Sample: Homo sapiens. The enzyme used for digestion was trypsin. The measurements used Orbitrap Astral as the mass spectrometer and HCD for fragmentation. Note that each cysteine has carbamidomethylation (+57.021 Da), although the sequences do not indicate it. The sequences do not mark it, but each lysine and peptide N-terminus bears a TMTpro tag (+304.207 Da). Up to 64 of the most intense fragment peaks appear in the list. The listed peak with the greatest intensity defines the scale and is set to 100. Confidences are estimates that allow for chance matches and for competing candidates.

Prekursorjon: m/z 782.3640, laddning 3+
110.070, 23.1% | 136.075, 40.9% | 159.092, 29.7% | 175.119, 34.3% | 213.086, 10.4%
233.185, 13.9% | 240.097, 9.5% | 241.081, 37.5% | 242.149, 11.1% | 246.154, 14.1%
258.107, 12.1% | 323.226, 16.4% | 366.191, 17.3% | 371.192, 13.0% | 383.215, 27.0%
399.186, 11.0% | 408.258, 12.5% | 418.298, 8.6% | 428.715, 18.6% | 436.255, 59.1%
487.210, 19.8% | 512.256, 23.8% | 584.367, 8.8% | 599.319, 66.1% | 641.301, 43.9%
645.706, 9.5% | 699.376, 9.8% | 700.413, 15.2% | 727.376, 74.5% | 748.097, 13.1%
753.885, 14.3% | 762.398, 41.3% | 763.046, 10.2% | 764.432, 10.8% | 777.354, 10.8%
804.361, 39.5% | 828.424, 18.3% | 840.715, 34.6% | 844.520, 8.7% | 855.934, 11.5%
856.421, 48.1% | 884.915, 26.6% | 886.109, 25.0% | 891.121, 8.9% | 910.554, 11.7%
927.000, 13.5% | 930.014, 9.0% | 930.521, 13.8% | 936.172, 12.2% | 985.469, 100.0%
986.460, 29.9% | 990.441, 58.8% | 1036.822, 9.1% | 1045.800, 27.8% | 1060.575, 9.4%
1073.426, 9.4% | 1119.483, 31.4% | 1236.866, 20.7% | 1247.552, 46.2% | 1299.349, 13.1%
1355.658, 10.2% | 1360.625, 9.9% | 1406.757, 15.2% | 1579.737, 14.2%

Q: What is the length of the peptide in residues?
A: Its length is 15 residues.

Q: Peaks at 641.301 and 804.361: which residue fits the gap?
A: A gap of 163.060 fits tyrosine (Y), residue mass 163.063.

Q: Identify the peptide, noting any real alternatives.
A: MYQEEIQEWYEEHAR, 0.99

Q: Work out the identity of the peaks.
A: 985.469 is b5, 727.376 is b3, 599.319 is b2, 436.255 is b1, 990.441 is y7, 856.421 is b4, 1247.552 is y9, 641.301 is y5, 136.075 is Imm-Y, 804.361 is y6, 175.119 is y1, 1119.483 is y8, 159.092 is Imm-W, 383.215 is y3, 512.256 is y4, 110.070 is Imm-H, 487.210 is y7-NH3 2+, 828.424 is a4, 366.191 is y3-NH3, 246.154 is y2, 371.192 is EIQ internal, 408.258 is a1, 258.107 is QE internal, 242.149 is IQ internal, 1355.658 is b8, 1360.625 is y10, 699.376 is a3, 240.097 is QE-H2O internal

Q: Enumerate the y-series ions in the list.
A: y1, y2, y3, y4, y5, y6, y7, y8, y9 and y10.

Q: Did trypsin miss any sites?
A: Missed cleavages: none.

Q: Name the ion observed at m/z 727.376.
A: m/z 727.376 is assigned as b3, that is, the first 3 residues (MYQ), charge 1+.

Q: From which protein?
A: Two pore channel protein 1 (TPCN1, Q9ULQ1), residues 772 to 786.